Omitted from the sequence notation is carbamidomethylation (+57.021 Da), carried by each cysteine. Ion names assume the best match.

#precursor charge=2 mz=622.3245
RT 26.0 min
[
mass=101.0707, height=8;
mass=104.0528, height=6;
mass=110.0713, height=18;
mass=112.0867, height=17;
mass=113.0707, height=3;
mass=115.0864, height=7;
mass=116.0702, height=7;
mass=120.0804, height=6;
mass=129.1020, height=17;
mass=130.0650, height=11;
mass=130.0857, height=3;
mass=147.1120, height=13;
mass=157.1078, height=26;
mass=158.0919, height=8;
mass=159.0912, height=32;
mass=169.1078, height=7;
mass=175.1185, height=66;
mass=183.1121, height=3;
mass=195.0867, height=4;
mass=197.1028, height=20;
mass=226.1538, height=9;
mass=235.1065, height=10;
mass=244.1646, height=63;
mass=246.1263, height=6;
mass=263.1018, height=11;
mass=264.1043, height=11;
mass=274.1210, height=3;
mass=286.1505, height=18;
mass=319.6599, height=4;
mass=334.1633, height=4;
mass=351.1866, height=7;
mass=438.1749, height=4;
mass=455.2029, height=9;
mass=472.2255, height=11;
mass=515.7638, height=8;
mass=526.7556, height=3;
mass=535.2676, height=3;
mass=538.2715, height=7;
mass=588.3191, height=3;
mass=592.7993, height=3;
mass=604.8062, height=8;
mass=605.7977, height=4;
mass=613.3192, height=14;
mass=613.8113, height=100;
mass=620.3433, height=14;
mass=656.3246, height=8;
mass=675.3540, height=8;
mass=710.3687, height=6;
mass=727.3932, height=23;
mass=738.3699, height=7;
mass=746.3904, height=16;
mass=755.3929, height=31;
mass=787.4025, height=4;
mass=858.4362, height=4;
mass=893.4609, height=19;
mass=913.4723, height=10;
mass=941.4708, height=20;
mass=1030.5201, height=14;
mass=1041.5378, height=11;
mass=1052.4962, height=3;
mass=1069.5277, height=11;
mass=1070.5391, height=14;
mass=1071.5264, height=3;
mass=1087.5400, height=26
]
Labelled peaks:
101.0707	immonium Q
110.0713	immonium H
112.0867	immonium R-NH3
120.0804	immonium F
157.1078	y1-H2O
158.0919	y1-NH3
159.0912	immonium W
175.1185	y1
195.0867	int. GH
197.1028	b2-NH3
286.1505	y2-NH3
319.6599	b6-H2O(2+)
334.1633	b3-NH3
351.1866	b3
472.2255	y3-NH3
515.7638	y8(2+)
526.7556	b9-NH3(2+)
535.2676	b9(2+)
588.3191	y4
613.3192	precursor-H2O(2+)
613.8113	precursor-NH3(2+)
656.3246	b6
675.3540	y5
727.3932	a7
738.3699	b7-NH3
746.3904	y6
755.3929	b7
893.4609	y7
913.4723	a8
941.4708	b8
1030.5201	y8
1041.5378	a9
1052.4962	b9-NH3
1069.5277	b9
1070.5391	b9 13C
1087.5400	y9
Best match: RGHFASVWQR 99%
PTMs: none | Explained intensity: 70% | Source protein: Aspartyl/asparaginyl beta-hydroxylase (ASPH, Q12797) | Residues: 553-562 | Protein's organism: Homo sapiens

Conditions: The sample originates from Homo sapiens. Recorded for this sample: run type: fraction series; strain: MHCC97H; material: cells; health: hepatocellular carcinoma; method: Q Exactive, data-dependent LC-MS/MS. MS/MS fragmentation: HCD.